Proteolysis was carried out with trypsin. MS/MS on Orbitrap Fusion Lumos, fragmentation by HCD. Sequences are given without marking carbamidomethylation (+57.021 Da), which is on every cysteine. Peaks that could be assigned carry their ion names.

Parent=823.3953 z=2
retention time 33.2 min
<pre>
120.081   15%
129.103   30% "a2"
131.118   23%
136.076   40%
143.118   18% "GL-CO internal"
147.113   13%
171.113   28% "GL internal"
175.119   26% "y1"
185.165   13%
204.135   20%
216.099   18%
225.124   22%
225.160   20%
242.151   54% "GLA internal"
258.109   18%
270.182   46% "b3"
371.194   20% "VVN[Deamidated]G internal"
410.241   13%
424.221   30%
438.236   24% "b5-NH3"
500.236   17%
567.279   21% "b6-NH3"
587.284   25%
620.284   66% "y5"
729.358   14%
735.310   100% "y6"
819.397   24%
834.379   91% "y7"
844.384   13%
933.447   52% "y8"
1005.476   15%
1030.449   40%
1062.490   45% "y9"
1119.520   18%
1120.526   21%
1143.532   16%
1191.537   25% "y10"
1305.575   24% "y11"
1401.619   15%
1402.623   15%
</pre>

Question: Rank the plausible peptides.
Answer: VGLANEEVVN[Deamidated]GVCER (very strong)

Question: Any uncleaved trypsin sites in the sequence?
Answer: Missed cleavages: none.

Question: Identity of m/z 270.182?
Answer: m/z 270.182 is assigned as b3, that is, the first 3 residues (VGL), charge 1+.

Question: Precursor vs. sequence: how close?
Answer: The error is -1.0 ppm, given a calculated m/z of 823.3961.

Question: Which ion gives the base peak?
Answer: m/z 735.310: y6, the last 6 residues (NGVCER), charge 1+.